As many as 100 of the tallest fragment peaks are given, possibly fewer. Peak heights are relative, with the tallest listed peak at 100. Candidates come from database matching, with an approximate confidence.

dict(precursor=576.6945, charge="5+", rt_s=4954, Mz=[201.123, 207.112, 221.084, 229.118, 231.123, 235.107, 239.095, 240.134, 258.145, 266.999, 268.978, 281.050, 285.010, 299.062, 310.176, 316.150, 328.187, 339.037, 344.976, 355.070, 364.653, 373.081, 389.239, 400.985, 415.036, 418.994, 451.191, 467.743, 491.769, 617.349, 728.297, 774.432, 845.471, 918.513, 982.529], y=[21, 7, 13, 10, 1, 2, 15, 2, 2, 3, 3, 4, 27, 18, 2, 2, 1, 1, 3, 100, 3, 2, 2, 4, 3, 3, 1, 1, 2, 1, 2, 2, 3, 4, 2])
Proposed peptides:
1) DLVPSEHYNLTEEIEKHASDQLALK (low, 60%)
2) something unlisted (low, 40%)
Peak identities:
m/z 774.432: y7
m/z 845.471: y8 +A
m/z 982.529: y9 +H
m/z 491.769: y9 2+
m/z 229.118: b2 +DL
m/z 328.187: b3 +V
m/z 310.176: b3-H2O
m/z 201.123: a2

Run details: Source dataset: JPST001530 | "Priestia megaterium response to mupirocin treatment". Organism(s): Priestia megaterium NBRC 15308 = ATCC 14581. Sample conditions: strain: NBRC 15308 (ATCC 14581). For digestion, trypsin was used. MS instrument: Q Exactive.